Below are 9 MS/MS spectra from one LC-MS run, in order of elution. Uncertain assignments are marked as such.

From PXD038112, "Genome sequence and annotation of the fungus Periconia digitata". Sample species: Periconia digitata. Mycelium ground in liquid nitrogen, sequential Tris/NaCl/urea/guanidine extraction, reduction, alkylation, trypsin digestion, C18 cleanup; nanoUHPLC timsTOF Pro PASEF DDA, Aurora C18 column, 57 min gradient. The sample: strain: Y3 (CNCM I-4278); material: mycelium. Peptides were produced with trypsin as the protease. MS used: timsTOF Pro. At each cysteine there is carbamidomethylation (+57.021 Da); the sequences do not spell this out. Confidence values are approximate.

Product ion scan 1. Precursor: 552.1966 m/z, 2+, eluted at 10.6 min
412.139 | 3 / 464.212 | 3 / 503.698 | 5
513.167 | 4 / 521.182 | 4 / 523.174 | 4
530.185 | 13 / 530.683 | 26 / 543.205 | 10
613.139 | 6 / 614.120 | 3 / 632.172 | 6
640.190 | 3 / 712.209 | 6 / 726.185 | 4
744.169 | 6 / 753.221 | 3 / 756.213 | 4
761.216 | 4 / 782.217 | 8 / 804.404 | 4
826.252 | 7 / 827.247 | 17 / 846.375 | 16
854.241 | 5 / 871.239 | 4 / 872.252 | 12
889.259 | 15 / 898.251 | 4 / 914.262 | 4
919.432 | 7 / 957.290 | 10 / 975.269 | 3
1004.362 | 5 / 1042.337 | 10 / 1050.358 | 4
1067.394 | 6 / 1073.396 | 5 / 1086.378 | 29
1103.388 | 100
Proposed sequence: TLEENDAMK with an iron(III) ion in place of three protons (+52.911 Da) (unlocalised) (prob. 40%); another sequence or form (prob. 60%)
Observed mass: 1102.379 Da
Explained peaks: 464.212 is y4, 889.259 is y7, 640.190 is b5, 826.252 is b7, 957.290 is b8, 871.239 is y7-H2O, 872.252 is y7-NH3, 543.205 is precursor-H2O²⁺

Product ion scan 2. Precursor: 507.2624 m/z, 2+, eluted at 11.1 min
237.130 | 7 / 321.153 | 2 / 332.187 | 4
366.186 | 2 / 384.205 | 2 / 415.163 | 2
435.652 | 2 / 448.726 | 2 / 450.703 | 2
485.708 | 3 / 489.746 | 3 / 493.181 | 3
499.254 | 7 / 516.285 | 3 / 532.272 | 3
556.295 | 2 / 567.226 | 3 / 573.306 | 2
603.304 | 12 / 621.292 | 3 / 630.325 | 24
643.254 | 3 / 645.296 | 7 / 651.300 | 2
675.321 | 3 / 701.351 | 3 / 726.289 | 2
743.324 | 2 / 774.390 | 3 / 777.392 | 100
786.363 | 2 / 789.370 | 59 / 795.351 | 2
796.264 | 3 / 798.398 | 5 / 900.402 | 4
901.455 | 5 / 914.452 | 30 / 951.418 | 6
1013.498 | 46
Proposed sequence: VHFGGGNIGR (prob. 99%)
Modifications: none | Theoretical neutral mass: 1012.5203 Da | Mass error: -9.9 ppm | Matched intensity: 47% | Source protein: Mannitol-1-phosphate 5-dehydrogenase (PDIGIT_LOCUS10693, A0A9W4XR37) | Observed mass: 1012.510 Da | Termini: one end was not made by the enzyme
Explained peaks: 516.285 is y5, 573.306 is y6, 630.325 is y7, 777.392 is y8, 914.452 is y9, 237.130 is b2, 384.205 is b3, 499.254 is y5-NH3, 366.186 is b3-H2O, 651.300 is b7-H2O

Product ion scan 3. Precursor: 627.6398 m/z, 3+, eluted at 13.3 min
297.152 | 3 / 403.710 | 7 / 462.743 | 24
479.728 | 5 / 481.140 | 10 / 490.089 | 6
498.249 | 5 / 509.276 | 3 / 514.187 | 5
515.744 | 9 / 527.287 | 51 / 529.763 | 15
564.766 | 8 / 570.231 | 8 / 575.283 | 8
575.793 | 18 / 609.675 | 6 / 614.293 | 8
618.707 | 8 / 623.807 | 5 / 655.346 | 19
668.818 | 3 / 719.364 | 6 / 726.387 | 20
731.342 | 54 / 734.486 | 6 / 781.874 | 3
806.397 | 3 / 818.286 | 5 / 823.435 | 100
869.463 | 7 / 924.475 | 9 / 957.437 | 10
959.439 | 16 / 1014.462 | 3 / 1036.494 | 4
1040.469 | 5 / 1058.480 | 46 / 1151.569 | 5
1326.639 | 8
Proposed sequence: YRPGDAAPETPAQPPASR (prob. 90%)
Modifications: none | Theoretical neutral mass: 1879.9177 Da | Mass error: -10.7 ppm | Matched intensity: 70% | Source protein: Phospholipase A-2-activating protein (PDIGIT_LOCUS3221, A0A9W4XFV3) | Observed mass: 1879.898 Da
Explained peaks: 527.287 is y5, 655.346 is y6, 726.387 is y7, 823.435 is y8, 924.475 is y9, 462.743 is y9²⁺, 575.793 is y11²⁺, 731.342 is b7, 957.437 is b9, 1058.480 is b10, 509.276 is y5-H2O, 806.397 is y8-NH3, 403.710 is y8-NH3²⁺, 1036.494 is y10-NH3, 1040.469 is b10-H2O, 668.818 is b13-H2O²⁺, 297.152 is PAQ internal

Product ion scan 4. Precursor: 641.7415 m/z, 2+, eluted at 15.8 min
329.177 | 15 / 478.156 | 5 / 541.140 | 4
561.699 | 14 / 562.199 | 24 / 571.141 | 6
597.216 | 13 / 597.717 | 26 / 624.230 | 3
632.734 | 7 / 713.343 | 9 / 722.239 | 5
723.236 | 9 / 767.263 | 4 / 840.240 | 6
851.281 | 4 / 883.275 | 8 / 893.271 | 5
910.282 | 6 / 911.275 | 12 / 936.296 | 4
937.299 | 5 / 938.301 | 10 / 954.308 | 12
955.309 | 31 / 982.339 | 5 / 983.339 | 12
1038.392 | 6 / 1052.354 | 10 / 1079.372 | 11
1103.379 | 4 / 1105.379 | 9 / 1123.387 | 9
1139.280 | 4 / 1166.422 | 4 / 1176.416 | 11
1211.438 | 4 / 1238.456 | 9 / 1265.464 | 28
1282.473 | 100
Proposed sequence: NSVSEPTDAPAAA plus an iron(III) ion in place of three protons (+52.911 Da), site not determined (prob. 40%); another sequence or form (prob. 60%)
Observed mass: 1281.468 Da
Explained peaks: 329.177 is y4, 713.343 is y8, 982.339 is y10, 883.275 is b8, 954.308 is b9, 936.296 is b9-H2O, 937.299 is b9-NH3, 1105.379 is b11-NH3, 1176.416 is b12-NH3, 632.734 is precursor-H2O²⁺

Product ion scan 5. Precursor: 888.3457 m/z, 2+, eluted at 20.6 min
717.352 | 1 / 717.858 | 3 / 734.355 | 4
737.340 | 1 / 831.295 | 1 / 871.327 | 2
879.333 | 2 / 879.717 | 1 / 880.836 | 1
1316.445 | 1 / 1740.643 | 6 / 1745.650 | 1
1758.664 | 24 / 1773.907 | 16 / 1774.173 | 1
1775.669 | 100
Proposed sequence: NIESDDSDLSANSIDK with an iron(III) ion in place of three protons (+52.911 Da); the site is not settled (prob. 40%); another sequence or form (prob. 60%)
Observed mass: 1774.677 Da
Explained peaks: 734.355 is y7, 717.352 is y7-NH3, 879.333 is precursor-H2O²⁺, 1775.669 is precursor

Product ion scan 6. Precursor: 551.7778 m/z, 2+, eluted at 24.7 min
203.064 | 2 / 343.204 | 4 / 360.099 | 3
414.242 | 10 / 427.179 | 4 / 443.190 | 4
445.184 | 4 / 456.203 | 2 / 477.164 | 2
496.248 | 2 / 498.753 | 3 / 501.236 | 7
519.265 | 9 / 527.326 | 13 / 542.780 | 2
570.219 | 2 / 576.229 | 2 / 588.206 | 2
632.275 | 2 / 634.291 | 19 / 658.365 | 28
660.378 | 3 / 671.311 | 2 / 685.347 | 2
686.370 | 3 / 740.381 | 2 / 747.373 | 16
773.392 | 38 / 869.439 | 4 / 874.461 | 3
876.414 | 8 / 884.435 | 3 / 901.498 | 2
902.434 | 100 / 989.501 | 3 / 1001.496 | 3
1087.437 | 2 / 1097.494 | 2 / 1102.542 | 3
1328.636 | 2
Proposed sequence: TVEDMLAAPR (prob. 99%)
Modifications: none | Theoretical neutral mass: 1101.5488 Da | Mass error: -7.1 ppm | Matched intensity: 63% | Source protein: Dipeptidyl-peptidase V (PDIGIT_LOCUS10922, A0A9W4XXH6) | Observed mass: 1101.541 Da | Termini: one end was not made by the enzyme
Explained peaks: 343.204 is y3, 414.242 is y4, 527.326 is y5, 658.365 is y6, 773.392 is y7, 902.434 is y8, 1001.496 is y9, 576.229 is b5, 427.179 is b4-H2O, 1102.542 is precursor

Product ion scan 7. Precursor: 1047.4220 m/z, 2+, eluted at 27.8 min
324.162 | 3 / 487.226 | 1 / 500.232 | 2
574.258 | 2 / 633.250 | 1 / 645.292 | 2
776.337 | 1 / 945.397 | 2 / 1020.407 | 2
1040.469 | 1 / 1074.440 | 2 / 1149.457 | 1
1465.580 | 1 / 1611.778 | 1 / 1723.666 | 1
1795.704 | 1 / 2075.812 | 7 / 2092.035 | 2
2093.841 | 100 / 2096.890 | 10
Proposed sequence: GELAEEFDEEGNEASYPAH (prob. 90%)
Modifications: none | Theoretical neutral mass: 2092.8498 Da | Mass error: -9.7 ppm | Matched intensity: 84% | Source protein: Mitochondrial glyco protein (PDIGIT_LOCUS12127, A0A9W4XSG3) | Observed mass: 2092.829 Da | Termini: one end was not made by the enzyme
Explained peaks: 324.162 is y3, 487.226 is y4, 574.258 is y5, 645.292 is y6, 945.397 is y9, 1074.440 is y10, 1465.580 is y13, 1723.666 is y15, 500.232 is b5, 776.337 is b7, 1020.407 is b9, 1149.457 is b10, 2093.841 is precursor

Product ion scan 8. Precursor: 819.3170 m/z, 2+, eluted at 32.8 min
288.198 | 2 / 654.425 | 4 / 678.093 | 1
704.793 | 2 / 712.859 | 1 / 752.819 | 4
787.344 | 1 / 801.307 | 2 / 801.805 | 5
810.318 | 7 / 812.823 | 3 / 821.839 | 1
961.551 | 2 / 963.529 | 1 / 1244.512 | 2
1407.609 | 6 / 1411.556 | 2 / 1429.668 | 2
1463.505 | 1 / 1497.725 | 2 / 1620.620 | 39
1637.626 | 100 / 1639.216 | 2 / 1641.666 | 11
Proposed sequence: DDYDDGSYGPVLLR, carrying an iron(III) ion in place of three protons (+52.911 Da) at an undetermined site (prob. 40%); another sequence or form (prob. 60%)
Observed mass: 1636.619 Da
Explained peaks: 288.198 is y2, 654.425 is y6, 961.551 is y9, 1244.512 is y11, 1463.505 is b13, 810.318 is precursor-H2O²⁺, 1637.626 is precursor

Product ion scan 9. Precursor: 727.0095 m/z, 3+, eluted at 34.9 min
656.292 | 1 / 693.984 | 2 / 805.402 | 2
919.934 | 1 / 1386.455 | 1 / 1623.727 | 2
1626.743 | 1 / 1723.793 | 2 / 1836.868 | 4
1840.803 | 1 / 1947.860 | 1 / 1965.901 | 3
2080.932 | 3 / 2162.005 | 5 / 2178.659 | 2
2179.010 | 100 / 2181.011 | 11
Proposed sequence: VNEIVAANPNVSIDDLVSTR and an iron(III) ion in place of three protons (+52.911 Da), position not fixed by the fragments (prob. 30%); another sequence or form (prob. 70%)
Observed mass: 2178.007 Da
Explained peaks: 1723.793 is y16, 1836.868 is y17, 1965.901 is y18, 693.984 is y19³⁺, 1947.860 is y18-H2O, 2179.010 is precursor